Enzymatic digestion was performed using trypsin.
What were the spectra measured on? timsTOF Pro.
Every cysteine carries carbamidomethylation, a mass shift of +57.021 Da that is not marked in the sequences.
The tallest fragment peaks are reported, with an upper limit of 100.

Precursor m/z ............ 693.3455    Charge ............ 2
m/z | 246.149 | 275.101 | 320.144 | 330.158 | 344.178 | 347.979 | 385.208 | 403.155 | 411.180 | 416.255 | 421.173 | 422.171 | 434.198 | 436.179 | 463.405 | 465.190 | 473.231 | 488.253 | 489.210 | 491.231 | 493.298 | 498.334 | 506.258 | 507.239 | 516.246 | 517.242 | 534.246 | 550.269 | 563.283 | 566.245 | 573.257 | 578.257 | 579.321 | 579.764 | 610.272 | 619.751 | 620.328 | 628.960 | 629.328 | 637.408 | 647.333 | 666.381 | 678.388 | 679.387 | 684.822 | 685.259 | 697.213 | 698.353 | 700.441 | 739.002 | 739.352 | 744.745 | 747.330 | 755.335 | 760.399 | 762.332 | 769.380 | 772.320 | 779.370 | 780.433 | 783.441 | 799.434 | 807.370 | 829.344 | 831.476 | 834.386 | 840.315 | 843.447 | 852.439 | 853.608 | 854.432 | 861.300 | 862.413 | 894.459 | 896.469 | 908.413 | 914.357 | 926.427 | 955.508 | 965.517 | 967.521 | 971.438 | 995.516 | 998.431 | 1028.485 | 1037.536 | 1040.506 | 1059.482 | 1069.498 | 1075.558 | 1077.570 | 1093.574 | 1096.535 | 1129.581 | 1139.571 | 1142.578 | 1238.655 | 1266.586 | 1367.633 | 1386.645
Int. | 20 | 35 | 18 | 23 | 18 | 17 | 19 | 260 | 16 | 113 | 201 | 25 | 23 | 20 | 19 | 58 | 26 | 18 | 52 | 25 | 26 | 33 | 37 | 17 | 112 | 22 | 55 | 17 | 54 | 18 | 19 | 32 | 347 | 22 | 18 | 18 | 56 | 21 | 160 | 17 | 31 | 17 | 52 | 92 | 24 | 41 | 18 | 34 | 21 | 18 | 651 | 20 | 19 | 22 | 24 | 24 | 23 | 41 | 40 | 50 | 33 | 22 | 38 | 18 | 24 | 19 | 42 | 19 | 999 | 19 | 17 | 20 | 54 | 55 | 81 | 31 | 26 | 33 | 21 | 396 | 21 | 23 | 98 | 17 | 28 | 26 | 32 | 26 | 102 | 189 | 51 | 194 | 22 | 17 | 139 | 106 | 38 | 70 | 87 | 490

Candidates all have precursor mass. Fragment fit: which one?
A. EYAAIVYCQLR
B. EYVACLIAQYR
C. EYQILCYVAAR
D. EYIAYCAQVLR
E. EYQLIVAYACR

Answer: C
Matched b and y ion counts: 4 for A, 1 for B, 11 for C, 1 for D and 7 for E.

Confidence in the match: firm
Annotation:
- y4, 416.255
- y5, 579.321
- y6, 739.352
- y7, 852.439
- y8, 965.517
- y9, 1093.574
- b3, 421.173
- b4, 534.246
- b5, 647.333
- b6, 807.370
- b8, 1069.498
- b2-H2O, 275.101
- b3-H2O, 403.155
- b4-H2O, 516.246
- b5-H2O, 629.328
- a4, 506.258
- a6, 779.370
- prec-NH3^2, 684.822
- int(ILCY), 550.269